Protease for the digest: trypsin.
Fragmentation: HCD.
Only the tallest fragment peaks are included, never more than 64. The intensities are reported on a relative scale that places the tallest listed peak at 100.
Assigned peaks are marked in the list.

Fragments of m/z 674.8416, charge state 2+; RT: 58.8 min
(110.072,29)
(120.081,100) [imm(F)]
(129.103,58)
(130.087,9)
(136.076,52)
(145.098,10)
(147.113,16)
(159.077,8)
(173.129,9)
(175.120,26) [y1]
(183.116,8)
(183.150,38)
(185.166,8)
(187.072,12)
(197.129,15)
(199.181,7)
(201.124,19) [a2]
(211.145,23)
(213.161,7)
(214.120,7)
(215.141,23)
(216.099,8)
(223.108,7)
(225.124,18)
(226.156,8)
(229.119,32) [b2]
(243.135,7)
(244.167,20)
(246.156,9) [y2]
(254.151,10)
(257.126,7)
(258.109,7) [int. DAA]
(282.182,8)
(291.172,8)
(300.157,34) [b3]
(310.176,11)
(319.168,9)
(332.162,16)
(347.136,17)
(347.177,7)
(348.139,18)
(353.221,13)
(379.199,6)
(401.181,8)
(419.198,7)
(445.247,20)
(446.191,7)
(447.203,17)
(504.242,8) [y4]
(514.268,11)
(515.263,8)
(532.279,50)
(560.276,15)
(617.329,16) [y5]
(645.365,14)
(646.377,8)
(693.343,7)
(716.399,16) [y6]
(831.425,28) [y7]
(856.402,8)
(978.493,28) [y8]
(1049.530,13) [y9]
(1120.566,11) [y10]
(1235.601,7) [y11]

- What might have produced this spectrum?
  {"LDAAFDVLEEAR": 0.99}

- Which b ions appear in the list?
  b2 and b3.